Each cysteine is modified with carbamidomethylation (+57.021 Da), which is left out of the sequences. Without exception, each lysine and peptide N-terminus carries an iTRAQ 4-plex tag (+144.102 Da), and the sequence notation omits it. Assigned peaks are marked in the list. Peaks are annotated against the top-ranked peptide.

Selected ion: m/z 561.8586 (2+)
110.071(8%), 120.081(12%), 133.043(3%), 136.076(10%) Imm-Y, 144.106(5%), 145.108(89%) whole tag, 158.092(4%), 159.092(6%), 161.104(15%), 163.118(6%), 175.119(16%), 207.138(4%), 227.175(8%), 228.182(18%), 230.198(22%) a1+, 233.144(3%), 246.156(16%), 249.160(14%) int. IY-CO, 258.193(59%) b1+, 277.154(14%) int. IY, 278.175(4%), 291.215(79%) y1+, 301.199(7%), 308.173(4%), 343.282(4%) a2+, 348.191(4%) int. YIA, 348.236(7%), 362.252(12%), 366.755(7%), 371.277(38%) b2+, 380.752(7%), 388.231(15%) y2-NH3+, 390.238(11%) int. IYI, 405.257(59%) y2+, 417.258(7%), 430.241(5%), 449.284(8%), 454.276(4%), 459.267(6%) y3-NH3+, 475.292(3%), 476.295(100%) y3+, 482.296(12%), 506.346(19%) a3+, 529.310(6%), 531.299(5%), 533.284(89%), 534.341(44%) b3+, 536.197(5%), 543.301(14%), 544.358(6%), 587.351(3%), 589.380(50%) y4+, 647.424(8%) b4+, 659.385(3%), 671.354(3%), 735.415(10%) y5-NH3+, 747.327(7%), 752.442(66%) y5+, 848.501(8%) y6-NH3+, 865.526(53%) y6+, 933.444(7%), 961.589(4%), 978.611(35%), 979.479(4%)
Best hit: IIYIANK (almost certain)
Mods: only the fixed ones
Calculated mass: 1121.7052 Da
Matched intensity: 66%
Source protein: Enkurin (Enkur, Q6SP97)
Organism: Mus musculus
Observed mass: 1121.703 Da
Stretches of unproven order: none

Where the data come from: Organism(s): Mus musculus. Sample details: material: sperm; itraq mix: Cmtm4 knockout and wild type. Proteins were subjected to digestion with trypsin. Spectra were acquired on Q Exactive.